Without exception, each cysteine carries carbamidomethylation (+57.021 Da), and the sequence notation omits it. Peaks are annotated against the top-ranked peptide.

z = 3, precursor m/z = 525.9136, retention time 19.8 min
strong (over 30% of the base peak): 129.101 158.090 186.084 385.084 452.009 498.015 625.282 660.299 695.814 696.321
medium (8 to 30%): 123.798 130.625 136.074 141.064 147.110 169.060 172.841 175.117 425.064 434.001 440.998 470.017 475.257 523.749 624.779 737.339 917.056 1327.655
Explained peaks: 158.090 [a2] | 169.060 [b2-NH3] | 175.117 [y1] | 186.084 [b2] | 475.257 [y4] | 523.749 [y8(2+)] | 624.779 [y10(2+)] | 625.282 [y10(2+)+i] | 660.299 [y11(2+)] | 695.814 [y12(2+)] | 696.321 [y12(2+)+i]
First choice: NAAASDRWNDVNSR
Estimated probability: 90%
Also possible: none
Modifications: none
Molecular formula: C63H98N24O24
Calculated mass: 1574.7186 Da
Precursor mass error: +0.2 ppm
Explained intensity: 48%
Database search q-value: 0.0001
Precursor neutral mass: 1574.719 Da
Residues the ladder does not order: N1-A2, S5-D6, R7-D10, V11-S13

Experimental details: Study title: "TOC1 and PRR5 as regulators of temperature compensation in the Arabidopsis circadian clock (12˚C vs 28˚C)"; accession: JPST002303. Source organism: Arabidopsis thaliana. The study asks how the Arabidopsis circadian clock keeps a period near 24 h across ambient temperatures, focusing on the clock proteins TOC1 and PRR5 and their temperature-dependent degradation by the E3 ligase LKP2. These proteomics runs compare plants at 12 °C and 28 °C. Protease used: trypsin. The peptide ions were fragmented by HCD; the mass spectrometer was Orbitrap Exploris 480.